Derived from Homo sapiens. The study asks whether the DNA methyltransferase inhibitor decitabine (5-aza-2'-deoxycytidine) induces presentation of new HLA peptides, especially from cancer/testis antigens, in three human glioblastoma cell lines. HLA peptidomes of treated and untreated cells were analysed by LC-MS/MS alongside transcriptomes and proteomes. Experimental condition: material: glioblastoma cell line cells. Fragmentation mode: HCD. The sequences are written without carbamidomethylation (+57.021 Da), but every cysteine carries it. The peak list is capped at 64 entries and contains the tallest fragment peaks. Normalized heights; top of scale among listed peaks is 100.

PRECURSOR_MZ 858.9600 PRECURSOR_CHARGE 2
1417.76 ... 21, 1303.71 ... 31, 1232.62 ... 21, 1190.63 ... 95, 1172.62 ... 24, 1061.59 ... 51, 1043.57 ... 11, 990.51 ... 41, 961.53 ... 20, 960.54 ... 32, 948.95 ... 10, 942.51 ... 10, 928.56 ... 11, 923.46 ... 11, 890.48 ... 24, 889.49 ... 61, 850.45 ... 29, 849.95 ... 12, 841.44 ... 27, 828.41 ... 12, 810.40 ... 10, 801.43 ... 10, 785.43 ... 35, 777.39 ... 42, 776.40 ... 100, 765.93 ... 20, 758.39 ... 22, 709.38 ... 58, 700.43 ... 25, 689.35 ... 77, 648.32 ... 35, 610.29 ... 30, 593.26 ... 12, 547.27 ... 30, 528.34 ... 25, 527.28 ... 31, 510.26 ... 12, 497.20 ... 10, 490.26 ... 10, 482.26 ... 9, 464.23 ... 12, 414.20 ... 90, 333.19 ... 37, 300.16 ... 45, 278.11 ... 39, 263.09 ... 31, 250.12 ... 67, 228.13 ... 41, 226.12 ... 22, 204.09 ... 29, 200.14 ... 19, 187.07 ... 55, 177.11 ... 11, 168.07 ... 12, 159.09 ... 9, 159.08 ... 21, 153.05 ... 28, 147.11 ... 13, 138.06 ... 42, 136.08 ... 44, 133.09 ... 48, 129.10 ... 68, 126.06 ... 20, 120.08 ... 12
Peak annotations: y2 at 263.09, y5 at 547.27, y6 at 648.32, y8 at 889.49, y9 at 960.54, y10 at 1061.59, y11 at 1190.63, y12 at 1303.71, y13 at 1417.76, y13^2 at 709.38, y14^2 at 765.93, y15^2 at 801.43, b2 at 187.07, b3 at 300.16, b4 at 414.20, b5 at 527.28, b8 at 828.41, b15^2 at 785.43, y10-H2O at 1043.57, y11-H2O at 1172.62, b5-NH3 at 510.26, b8-H2O at 810.40, a2 at 159.08, precursor-H2O^2 at 849.95, precursor-NH3^2 at 850.45, internal-LN-CO at 200.14, internal-LN at 228.13
Best match: DALNIETAIKTKGVDE
Confidence: almost certain
Chemical formula: C73H125N19O28; Calculated mass: 1715.8941 Da; Explained intensity: 47%; Backbone bonds with an ion: 12 of 15; Measured neutral mass: 1715.905 Da; Residues whose order the peaks leave open: I9-K10, K12-V14